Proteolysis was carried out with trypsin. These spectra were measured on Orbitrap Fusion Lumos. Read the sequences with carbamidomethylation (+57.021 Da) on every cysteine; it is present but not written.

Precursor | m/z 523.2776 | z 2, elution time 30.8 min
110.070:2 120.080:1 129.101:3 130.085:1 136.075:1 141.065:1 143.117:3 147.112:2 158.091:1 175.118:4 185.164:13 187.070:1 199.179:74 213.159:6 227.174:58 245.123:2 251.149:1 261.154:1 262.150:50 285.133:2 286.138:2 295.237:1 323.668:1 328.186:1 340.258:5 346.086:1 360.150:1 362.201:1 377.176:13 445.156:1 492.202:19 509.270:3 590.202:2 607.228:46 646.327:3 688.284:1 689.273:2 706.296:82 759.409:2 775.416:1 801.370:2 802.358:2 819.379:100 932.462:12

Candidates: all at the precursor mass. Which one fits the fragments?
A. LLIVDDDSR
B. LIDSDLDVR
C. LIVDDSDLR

A. b and y ions with a match: 10 for A, 4 for B and 4 for C.

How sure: almost certain
Assignments: y7 = 819.379, y6 = 706.296, a2 = 199.179, b2 = 227.174, y2 = 262.150, y5 = 607.228, y4 = 492.202, int. IV-CO = 185.164, y3 = 377.176, y8 = 932.462, int. IV = 213.159, b3 = 340.258, y1 = 175.118, y5-NH3 = 590.202, y2-NH3 = 245.123, y7-NH3 = 802.358, y6-NH3 = 689.273, y7-H2O = 801.370, y1-NH3 = 158.091, y6-H2O = 688.284, int. DDD = 346.086, int. IVD = 328.186, int. VDDD = 445.156, y3-NH3 = 360.150